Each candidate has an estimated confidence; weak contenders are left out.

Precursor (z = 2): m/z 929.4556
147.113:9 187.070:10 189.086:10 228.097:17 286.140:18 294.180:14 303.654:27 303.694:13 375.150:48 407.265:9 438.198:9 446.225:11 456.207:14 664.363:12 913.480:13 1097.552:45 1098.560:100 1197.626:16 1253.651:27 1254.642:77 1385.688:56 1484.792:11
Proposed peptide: STGEVMGVGQTFGEALFK (90%)
Calculated mass: 1856.8978 Da | Error: -0.6 ppm | Explained intensity: 39% | Cleavages seen: 8 of 17 | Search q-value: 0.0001 | Stretches of unproven order: S1-T2, G3-E4, V5-M6, G7-V8, G9-F12, G13-A15
Matched peaks: 147.11 = y_1, 189.09 = b_2, 228.10 = b_3-H2O, 286.14 = GEV internal, 294.18 = y_2, 375.15 = b_4, 407.27 = y_3, 456.21 = b_5-H2O, 664.36 = y_6, 1097.55 = y_10, 1253.65 = y_12

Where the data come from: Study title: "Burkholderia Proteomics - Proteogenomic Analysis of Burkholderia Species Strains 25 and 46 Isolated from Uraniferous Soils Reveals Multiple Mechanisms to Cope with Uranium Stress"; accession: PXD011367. The sample analysed here came from Burkholderia sp. H5.7(2011). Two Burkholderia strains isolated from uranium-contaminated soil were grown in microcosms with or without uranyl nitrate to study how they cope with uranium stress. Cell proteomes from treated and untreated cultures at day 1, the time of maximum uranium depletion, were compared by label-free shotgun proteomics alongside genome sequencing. The sample: strain: SRS-46; genome: SAMN08567954; material: cells; treatment: untreated (no uranium); dose: 0 µM uranium; time: 1 day; medium: 4 M medium with 0.04% yeast extract. Cleavage enzyme: trypsin. Acquired on Q Exactive.